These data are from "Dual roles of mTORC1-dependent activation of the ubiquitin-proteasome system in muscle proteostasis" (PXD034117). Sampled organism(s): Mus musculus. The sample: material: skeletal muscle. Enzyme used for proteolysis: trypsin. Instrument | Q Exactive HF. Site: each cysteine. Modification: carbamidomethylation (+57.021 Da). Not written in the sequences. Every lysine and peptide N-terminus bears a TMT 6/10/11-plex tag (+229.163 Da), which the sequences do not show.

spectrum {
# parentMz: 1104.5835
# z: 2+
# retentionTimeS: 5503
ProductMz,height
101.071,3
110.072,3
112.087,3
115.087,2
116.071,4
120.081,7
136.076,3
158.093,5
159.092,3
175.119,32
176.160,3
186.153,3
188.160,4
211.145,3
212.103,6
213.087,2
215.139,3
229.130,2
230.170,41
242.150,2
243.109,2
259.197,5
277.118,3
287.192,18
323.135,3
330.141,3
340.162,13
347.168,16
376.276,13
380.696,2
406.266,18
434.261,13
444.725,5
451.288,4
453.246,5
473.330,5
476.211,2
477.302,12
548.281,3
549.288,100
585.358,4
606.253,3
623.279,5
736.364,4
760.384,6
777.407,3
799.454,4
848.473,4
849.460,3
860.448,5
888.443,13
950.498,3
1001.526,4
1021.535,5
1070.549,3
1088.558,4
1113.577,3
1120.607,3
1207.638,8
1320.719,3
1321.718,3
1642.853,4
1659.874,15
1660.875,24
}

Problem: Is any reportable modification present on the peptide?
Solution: No, none to report.

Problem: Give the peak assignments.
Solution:
- 101.071: imm. Q
- 112.087: imm. R-NH3
- 120.081: imm. F
- 158.093: y(1)-NH3
- 175.119: y(1)
- 212.103: internal PN
- 213.087: internal DP
- 215.139: internal TL
- 230.170: intact tag
- 242.150: internal QI
- 243.109: internal NQ
- 259.197: a(1)
- 277.118: internal FE
- 287.192: b(1)
- 330.141: y(3)-NH3
- 340.162: internal PNQ
- 347.168: y(3)
- 406.266: a(2)
- 434.261: b(2)
- 453.246: internal PNQI
- 476.211: y(4)
- 549.288: b(3)
- 606.253: y(5)-NH3
- 623.279: y(5)
- 736.364: y(6)
- 760.384: b(5)
- 860.448: a(6)
- 888.443: b(6)
- 950.498: y(8)
- 1001.526: b(7)
- 1021.535: y(9)
- 1070.549: b(8)-H2O
- 1088.558: b(8)
- 1120.607: y(10)
- 1207.638: y(11)
- 1320.719: y(12)
- 1321.718: y(12)+i
- 1642.853: y(15)-NH3
- 1659.874: y(15)
- 1660.875: y(15)+i

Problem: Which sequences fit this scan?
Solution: GFDPNQISVATLLFEGDR (high, 99%)

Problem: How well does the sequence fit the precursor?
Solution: Compared with the calculated m/z (1104.5785), the error amounts to +4.5 ppm.

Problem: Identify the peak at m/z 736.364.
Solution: The signal at m/z 736.364 is annotated y(6): the last 6 residues (LFEGDR), charge 1+.